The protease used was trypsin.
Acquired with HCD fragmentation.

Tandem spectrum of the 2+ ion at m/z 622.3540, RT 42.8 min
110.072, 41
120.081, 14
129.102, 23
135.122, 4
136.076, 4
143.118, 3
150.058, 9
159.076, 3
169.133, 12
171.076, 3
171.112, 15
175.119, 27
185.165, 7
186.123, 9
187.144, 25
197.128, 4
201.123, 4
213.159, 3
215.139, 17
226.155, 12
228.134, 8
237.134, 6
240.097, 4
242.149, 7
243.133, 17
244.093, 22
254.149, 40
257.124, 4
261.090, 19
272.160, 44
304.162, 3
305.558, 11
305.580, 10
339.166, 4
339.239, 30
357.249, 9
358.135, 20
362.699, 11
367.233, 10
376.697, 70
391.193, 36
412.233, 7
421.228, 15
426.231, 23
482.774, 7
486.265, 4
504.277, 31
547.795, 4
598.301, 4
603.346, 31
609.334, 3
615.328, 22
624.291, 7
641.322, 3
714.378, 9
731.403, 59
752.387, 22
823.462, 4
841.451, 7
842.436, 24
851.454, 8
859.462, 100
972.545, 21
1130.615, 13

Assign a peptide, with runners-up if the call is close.
LGTIQQVISER, probability 0.99

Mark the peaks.
y7 = 859.462; y6 = 731.403; b3 = 272.160; b3-H2O = 254.149; y3 = 391.193; y4 = 504.277; y5 = 603.346; y1 = 175.119; internal TI-CO = 187.144; y7-NH3 = 842.436; y8 = 972.545; internal TI = 215.139; y7-H2O^2 = 421.228; b2 = 171.112; y10 = 1130.615; b4-H2O = 367.233; y6-NH3 = 714.378; internal QV = 228.134; internal IQ = 242.149; y7-H2O = 841.451; internal VI-CO = 185.165; internal QQ = 257.124; y4-H2O = 486.265; internal IS = 201.123; internal TI-H2O = 197.128; internal VI = 213.159; y2 = 304.162; internal GT = 159.076; a2 = 143.118

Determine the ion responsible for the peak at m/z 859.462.
Assignment for m/z 859.462: y7, i.e. the last 7 residues (QQVISER), charge 1+.